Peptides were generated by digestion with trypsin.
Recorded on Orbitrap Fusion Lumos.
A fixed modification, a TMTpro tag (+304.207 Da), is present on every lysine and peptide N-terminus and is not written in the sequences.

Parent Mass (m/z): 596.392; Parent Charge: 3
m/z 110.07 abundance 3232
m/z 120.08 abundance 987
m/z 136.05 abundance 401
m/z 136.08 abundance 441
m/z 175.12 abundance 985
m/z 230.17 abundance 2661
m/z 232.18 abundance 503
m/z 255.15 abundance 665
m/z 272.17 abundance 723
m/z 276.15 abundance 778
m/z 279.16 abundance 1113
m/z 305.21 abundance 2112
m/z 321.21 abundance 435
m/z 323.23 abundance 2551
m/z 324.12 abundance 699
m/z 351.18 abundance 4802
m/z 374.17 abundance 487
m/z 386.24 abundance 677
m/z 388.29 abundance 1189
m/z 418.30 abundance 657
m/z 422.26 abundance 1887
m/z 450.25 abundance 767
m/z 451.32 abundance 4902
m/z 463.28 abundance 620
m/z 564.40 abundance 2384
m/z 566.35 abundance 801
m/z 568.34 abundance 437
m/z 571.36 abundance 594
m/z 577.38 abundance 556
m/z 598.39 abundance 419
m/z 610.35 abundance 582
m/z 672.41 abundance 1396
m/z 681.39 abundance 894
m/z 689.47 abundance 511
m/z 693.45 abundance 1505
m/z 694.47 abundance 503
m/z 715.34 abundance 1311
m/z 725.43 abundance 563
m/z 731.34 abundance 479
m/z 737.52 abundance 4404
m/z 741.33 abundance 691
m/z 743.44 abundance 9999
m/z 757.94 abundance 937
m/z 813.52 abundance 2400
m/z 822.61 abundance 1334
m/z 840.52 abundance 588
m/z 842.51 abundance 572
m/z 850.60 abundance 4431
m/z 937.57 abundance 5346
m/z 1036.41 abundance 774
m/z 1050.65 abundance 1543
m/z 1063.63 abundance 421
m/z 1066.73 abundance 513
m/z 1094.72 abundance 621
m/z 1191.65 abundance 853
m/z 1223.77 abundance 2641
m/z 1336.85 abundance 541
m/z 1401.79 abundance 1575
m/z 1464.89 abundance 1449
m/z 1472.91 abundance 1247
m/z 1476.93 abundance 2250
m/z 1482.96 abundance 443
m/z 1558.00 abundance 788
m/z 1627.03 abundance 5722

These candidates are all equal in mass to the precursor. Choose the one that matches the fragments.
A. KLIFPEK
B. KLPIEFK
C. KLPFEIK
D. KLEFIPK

Selected: C, KLPFEIK.

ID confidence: near certain
Identified fragments: {"937.57": "y5", "451.32": "y1", "850.60": "b2", "737.52": "b1", "1223.77": "b5", "564.40": "y2", "305.21": "cleaved tag", "1050.65": "y6", "693.45": "y3", "822.61": "a2", "120.08": "imm(F)", "1094.72": "b4", "840.52": "y4", "1336.85": "b6", "1066.73": "a4", "374.17": "internal-PFE"}